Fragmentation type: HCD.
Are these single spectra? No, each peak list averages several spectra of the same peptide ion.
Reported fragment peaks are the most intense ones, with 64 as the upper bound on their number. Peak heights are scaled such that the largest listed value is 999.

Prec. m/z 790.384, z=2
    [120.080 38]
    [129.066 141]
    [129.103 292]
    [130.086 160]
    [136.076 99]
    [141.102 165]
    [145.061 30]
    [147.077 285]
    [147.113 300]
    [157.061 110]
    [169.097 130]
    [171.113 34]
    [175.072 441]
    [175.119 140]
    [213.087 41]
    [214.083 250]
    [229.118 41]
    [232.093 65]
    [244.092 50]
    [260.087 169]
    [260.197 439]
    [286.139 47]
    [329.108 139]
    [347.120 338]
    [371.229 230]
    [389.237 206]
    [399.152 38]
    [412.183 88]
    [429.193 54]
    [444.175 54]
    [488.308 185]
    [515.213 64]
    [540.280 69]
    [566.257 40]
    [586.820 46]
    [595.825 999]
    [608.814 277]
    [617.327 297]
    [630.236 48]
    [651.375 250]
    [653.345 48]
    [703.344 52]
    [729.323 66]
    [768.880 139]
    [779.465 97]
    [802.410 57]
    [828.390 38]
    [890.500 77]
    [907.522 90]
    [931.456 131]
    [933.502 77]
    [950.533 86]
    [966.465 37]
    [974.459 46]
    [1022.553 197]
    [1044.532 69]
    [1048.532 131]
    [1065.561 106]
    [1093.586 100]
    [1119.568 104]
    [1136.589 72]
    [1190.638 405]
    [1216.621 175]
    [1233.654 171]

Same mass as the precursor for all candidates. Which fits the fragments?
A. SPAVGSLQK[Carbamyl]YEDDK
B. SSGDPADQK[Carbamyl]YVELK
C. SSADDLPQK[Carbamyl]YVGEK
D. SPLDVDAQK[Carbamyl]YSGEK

Choice B (SSGDPADQK[Carbamyl]YVELK). The b and y ions that match come to 1 for A, 17 for B, 3 for C and 1 for D.

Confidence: almost certain
Labelled peaks: 129.10: y1-H2O | 130.09: y1-NH3 | 136.08: Y immonium | 141.10: PA-CO internal | 145.06: SG internal | 147.08: a2 | 147.11: y1 | 157.06: b2-H2O | 169.10: PA internal | 175.07: b2 | 213.09: DP internal | 214.08: b3-H2O | 229.12: VE internal | 232.09: b3 | 244.09: DQ internal | 260.09: SGD internal | 260.20: y2 | 329.11: b4-H2O | 347.12: b4 | 371.23: y3-H2O | 389.24: y3 | 399.15: DPAD internal | 412.18: PADQ internal | 444.18: b5 | 488.31: y4 | 515.21: b6 | 608.81: y10-NH3++ | 617.33: y10++ | 630.24: b7 | 651.38: y5 | 703.34: y12++ | 933.50: y7-NH3 | 950.53: y7 | 1048.53: y8-NH3 | 1065.56: y8 | 1119.57: y9-NH3 | 1136.59: y9 | 1216.62: y10-NH3 | 1233.65: y10